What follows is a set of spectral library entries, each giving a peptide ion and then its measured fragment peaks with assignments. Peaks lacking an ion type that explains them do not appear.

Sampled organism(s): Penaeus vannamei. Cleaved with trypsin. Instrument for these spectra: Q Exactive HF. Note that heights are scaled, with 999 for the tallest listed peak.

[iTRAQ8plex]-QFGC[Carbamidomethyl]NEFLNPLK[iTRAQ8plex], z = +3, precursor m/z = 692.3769
101.071 60 immonium Q
305.209 238 whole tag
331.228 137 y(3)++
433.267 291 b(1)
451.315 999 y(1)
564.399 117 y(2)
580.336 134 b(2)
637.362 73 b(3)
661.452 378 y(3)
775.499 97 y(4)
797.394 68 b(4)
911.429 74 b(5)
1040.473 277 b(6)
1187.536 128 b(7)
Certainty: 99%

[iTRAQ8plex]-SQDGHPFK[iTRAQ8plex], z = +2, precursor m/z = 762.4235
110.072 294 immonium H
305.210 210 whole tag
392.244 188 b(1)
451.316 558 y(1)
520.299 139 b(2)
598.385 120 y(2)
635.328 557 b(3)
692.349 204 b(4)
695.438 999 y(3)
753.904 116 precursor-NH3++
801.417 439 a(5)
811.392 102 b(5)-H2O
829.408 687 b(5)
889.519 192 y(5)
1004.551 73 y(6)
1045.528 108 a(7)
1073.529 113 b(7)
Certainty: 99%

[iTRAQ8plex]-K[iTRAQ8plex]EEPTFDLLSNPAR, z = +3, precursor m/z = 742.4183
175.119 491 y(1)
326.181 145 y(3)-NH3
343.208 140 y(3)
369.256 347 b(1)++
433.778 440 b(2)++
498.300 999 b(3)++
544.279 230 y(5)
546.826 110 b(4)++
657.369 274 y(6)
728.400 569 b(7)++
736.412 216 precursor-H2O+++
770.454 495 y(7)
784.942 145 b(8)++
885.483 249 y(8)
1032.551 282 y(9)
1133.595 112 y(10)
1230.646 540 y(11)
1488.733 130 y(13)
Certainty: 99%